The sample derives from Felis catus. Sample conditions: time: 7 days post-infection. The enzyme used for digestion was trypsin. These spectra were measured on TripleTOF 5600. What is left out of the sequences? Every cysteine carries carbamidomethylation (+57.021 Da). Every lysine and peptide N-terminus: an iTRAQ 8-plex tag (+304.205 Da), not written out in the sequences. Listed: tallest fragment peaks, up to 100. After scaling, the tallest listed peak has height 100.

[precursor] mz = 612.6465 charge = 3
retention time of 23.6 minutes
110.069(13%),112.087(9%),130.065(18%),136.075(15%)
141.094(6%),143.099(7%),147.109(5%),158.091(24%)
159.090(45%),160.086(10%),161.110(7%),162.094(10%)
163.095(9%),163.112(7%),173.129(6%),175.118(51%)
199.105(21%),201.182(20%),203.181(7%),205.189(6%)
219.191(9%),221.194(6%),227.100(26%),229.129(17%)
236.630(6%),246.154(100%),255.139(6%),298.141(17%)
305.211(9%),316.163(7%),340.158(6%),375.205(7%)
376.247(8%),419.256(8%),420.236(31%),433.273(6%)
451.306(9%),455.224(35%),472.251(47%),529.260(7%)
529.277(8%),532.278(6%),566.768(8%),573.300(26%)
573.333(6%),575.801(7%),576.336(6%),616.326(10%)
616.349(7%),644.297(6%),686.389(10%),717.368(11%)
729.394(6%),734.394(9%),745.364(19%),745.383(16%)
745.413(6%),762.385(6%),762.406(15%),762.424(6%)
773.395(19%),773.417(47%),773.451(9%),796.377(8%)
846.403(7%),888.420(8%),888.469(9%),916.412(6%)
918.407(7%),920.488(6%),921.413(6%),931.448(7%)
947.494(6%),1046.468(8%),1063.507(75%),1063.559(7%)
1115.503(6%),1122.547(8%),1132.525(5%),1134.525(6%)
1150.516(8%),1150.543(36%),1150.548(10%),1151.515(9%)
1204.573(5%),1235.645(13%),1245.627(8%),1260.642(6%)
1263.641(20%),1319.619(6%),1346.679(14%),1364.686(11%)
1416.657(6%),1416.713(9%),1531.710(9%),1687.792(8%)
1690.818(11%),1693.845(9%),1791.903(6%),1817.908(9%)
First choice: DRGEWDSLTPEAR (prob. 99%)
Mods: only the fixed ones
Formula: C71[13C]7H122N23[15N]O27
Mass error: +3.3 ppm
Backbone bonds with an ion: 10 of 12
From protein: Ubiquitin conjugation factor E4 (UBE4A, A0ABI8A8P0)
Precursor neutral mass: 1834.918 Da
Stretches of unproven order: G3-E4, W5-D6
Fragment ions: y2 246.154; b6 1063.507; y1 175.118; y7 773.417; y4 472.251; imm(W) 159.090; b7 1150.543; y4-NH3 455.224; b1 420.236; y5 573.300; y1-NH3 158.091; b8 1263.641; internal PEA 298.141; y2-NH3 229.129; b4-NH3 745.383; b4 762.406; b9-H2O 1346.679; b9 1364.686; y6 686.389; b3-NH3 616.326; whole tag 305.211; imm(R-NH3) 112.087; y12 1416.713; b6-NH3 1046.468; b8-H2O 1245.627; b7-H2O^2 566.768; a7 1122.547; y9-NH3^2 529.260; y3 375.205; b5-NH3 931.448; b2 576.336; y4^2 236.630; b7-H2O 1132.525